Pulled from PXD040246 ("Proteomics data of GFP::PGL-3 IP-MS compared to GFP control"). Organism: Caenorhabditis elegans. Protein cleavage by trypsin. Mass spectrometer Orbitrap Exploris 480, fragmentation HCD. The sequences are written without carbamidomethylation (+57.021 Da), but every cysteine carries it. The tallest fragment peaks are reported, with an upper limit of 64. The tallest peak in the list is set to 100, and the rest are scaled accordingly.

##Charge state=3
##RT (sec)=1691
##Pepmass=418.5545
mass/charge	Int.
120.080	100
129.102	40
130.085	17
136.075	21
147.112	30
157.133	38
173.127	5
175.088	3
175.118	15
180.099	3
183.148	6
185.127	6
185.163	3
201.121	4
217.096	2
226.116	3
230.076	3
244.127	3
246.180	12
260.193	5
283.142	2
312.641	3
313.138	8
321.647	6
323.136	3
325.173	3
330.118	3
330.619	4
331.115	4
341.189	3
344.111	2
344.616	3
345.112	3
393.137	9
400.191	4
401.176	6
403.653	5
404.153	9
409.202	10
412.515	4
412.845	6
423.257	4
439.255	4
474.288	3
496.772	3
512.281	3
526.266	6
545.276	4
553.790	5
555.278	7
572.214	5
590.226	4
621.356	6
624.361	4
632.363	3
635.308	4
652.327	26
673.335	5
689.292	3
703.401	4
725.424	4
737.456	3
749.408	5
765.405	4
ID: FNDKQFEVVK (confidence 99%)
Formula: C58H88N14O17 | Theoretical neutral mass: 1252.6452 Da | Precursor error: -2.8 ppm | Share of listed intensity explained: 44% | Cleavages seen: 9 of 9 | Protein match: Probable V-type proton ATPase subunit H 2 (vha-15, Q22494) | Residues: 370-379 | Measured neutral mass: 1252.642 Da | Order taken from the database: none
Peaks accounted for: 120.080 is Imm-F | 129.102 is y1-H2O+ | 130.085 is y1-NH3+ | 147.112 is y1+ | 173.127 is y3++ | 246.180 is y2+ | 439.255 is y7++ | 474.288 is y4+ | 496.772 is y8++ | 545.276 is b9-H2O++ | 553.790 is y9++ | 621.356 is y5+ | 749.408 is y6+